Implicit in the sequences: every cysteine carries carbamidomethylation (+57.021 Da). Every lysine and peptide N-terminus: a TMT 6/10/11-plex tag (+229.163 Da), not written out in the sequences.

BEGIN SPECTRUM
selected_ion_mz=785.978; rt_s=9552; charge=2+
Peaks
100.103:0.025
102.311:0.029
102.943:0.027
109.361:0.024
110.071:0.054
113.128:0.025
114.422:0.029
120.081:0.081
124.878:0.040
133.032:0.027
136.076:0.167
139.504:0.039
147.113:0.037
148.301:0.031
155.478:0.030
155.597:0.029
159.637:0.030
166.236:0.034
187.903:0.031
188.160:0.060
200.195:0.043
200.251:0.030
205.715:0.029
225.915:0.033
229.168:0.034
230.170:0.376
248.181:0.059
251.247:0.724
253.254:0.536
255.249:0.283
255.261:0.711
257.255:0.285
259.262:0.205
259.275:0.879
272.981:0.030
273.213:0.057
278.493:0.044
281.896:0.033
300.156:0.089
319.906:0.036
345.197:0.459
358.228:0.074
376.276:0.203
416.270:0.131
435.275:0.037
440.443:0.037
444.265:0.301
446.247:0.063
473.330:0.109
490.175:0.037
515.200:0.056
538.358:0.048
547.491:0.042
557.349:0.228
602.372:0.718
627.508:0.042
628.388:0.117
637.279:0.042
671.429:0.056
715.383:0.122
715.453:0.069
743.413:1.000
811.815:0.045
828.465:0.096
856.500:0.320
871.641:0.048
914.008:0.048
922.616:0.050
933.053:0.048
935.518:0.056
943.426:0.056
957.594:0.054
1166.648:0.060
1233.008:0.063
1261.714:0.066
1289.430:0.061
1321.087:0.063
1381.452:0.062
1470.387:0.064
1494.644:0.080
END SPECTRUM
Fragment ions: 743.413 b5; 602.372 y3; 345.197 b1; 230.170 cleaved tag; 856.500 b6; 444.265 b2; 557.349 b3; 376.276 y1; 416.270 a2; 628.388 b4; 300.156 int. LAD; 715.453 y4
What it could be:
1) DVLADLIPEK	firm, 99%
Molecular formula: C66[13C]8H125N13[15N]2O21; Matched intensity: 37%; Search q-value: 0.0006; From protein: Citrate synthase (MGAL_10B048303, A0A8B6C153); Position in protein: 37-46; Species: Mytilus galloprovincialis; Order not fixed by the main ion series: P8-E9

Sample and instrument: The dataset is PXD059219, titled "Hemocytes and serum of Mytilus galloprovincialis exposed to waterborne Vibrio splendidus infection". Taxonomy: Mytilus galloprovincialis. Sample details: run type: fraction series; material: hemocytes; tmt mix: 5 control and 5 Vibrio splendidus infected pools; fraction: high pH fraction 5. Digestion protease: trypsin. These spectra were measured on LTQ Orbitrap Elite.